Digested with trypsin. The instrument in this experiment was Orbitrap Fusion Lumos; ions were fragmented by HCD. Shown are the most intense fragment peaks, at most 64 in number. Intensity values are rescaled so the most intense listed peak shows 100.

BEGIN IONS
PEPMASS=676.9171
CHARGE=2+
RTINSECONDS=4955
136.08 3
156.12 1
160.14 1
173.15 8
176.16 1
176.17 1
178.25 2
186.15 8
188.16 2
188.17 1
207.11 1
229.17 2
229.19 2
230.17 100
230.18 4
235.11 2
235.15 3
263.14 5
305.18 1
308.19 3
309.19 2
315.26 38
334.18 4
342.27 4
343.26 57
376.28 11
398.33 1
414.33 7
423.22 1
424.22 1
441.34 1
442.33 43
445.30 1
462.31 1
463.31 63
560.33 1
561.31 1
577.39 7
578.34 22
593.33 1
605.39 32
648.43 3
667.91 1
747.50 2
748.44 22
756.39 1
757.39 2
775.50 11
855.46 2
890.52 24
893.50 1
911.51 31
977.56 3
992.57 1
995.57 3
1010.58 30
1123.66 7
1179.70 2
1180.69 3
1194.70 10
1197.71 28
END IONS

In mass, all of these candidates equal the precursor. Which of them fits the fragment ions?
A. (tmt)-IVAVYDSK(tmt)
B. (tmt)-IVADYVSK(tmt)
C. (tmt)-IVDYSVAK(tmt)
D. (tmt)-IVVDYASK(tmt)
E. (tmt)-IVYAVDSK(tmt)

Candidate E: (tmt)-IVYAVDSK(tmt).

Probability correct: 99%
Fragment assignments: [(376.28, "y1+"), (463.31, "y2+"), (578.34, "y3+"), (748.44, "y5+"), (911.51, "y6+"), (1010.58, "y7+"), (343.26, "b1+"), (442.33, "b2+"), (605.39, "b3+"), (775.50, "b5+"), (890.52, "b6+"), (977.56, "b7+"), (445.30, "y2-H2O+"), (560.33, "y3-H2O+"), (561.31, "y3-NH3+"), (893.50, "y6-H2O+"), (992.57, "y7-H2O+"), (315.26, "a1+"), (414.33, "a2+"), (577.39, "a3+"), (747.50, "a5+"), (667.91, "prec-H2O++"), (207.11, "internal YA-CO"), (235.11, "internal YA"), (235.15, "internal VY-CO"), (263.14, "internal VY"), (334.18, "internal VYA"), (136.08, "imm(Y)"), (230.17, "cleaved tag")]